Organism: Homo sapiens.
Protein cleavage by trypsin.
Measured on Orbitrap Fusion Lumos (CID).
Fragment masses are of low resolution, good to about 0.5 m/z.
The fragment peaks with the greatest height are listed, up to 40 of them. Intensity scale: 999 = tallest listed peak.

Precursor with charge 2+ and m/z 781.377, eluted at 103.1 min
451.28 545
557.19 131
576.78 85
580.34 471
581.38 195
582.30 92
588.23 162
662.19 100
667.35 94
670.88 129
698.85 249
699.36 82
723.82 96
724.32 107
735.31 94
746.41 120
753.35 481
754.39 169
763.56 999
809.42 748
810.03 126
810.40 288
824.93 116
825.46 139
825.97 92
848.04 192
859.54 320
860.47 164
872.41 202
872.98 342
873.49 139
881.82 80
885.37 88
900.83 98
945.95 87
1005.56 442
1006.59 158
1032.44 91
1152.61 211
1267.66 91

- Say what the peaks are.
  y4 = 557.19 | y6 = 753.35 | b4 = 809.42 | b6 = 1005.56 | b7 = 1152.61 | b8 = 1267.66 | y6-H2O = 735.31 | y6 iso1 = 754.39 | b6 iso1 = 1006.59

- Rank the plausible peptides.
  {"(tmtpro)-NNEFPVFDEF": "firm"}

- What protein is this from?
  Cyclic GMP-AMP synthase (CGAS, Q8N884), residues 513 to 522.

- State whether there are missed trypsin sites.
  No, none.